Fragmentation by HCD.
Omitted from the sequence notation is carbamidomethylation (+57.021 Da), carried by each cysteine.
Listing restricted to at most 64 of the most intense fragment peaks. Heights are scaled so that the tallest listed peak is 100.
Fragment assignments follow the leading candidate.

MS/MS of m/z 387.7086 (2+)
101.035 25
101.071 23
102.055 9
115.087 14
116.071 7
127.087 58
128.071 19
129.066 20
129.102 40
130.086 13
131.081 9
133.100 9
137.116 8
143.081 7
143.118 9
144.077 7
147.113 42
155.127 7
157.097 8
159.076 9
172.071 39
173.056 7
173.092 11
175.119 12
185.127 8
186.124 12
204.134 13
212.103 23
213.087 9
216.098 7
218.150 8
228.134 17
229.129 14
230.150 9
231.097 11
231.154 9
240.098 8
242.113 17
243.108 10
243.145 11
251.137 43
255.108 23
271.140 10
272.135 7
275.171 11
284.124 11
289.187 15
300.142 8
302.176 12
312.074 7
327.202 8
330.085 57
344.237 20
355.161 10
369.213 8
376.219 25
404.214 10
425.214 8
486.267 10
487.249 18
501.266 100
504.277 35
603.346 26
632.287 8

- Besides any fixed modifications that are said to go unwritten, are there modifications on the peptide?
  Yep: carbamylation on the N-terminus.

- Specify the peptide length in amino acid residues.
  The peptide has 8 residues.

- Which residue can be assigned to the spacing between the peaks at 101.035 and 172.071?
  Gap 71.036: alanine (A), residue mass 71.037.

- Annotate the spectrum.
  101.035 b(1)+
101.071 Q immonium
129.102 y(1)-H2O+
130.086 y(1)-NH3+
144.077 a(2)+
147.113 y(1)+
172.071 b(2)+
186.124 y(2)-H2O+
204.134 y(2)+
243.145 a(3)+
271.140 b(3)+
275.171 y(3)+
302.176 y(6)++
376.219 y(4)+
486.267 y(5)-H2O+
487.249 y(5)-NH3+
504.277 y(5)+
603.346 y(6)+

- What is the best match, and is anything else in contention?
  (carb)-GAVQTAGK (99%)

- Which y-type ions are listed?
  y1, y2, y3, y4, y5 and y6.

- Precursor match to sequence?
  Computed m/z 387.7089, giving -0.7 ppm error.

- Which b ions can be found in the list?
  b1, b2 and b3.